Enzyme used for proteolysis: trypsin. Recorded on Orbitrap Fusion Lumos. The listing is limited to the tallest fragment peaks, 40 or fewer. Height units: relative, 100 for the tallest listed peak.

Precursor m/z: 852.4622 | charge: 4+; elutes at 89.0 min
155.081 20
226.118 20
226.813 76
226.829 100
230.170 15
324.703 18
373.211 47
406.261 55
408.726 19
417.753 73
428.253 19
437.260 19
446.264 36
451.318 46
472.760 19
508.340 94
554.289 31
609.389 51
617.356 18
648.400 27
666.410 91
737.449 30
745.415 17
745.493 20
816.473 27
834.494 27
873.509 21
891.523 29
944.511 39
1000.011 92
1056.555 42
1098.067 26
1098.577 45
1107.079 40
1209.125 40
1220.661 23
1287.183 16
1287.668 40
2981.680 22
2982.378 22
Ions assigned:
* 451.318 = y1 +K(tmtpro)
* 508.340 = y2 +G
* 609.389 = y3 +T
* 666.410 = y4 +G
* 737.449 = y5 +A
* 834.494 = y6 +P
* 417.753 = y6++
* 891.523 = y7 +G
* 446.264 = y7++
* 406.261 = b1 +(tmtpro)-T
* 617.356 = b3 +PN
* 745.415 = b4 +Q
* 944.511 = b6 +AQ
* 1220.661 = b8 +YI
* 1000.011 = b15++
* 1056.555 = b16++ +I
* 1107.079 = b17++ +T
* 1209.125 = b19++ +FG
* 1287.183 = b21++ +VG
* 648.400 = y4-H2O
* 324.703 = y4-H2O++
* 873.509 = y7-H2O
* 437.260 = y7-H2O++
* 1287.668 = y22-NH3++
* 1098.067 = b17-H2O++
* 1098.577 = b17-NH3++
* 155.081 = int(GP)
* 226.118 = int(GPA)
Rank 1: (tmtpro)-TPNQAQYIANILDHDITFGVGPAGTGK(tmtpro) - almost certain
Formula: C140[13C]14H242N36[15N]4O46; Monoisotopic mass: 3405.8178 Da; Share of listed intensity explained: 72%; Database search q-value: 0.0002; Neutral mass: 3405.820 Da; Residues whose order the peaks leave open: P2-N3, A5-Q6, Y7-I8, A9-D15, F18-G19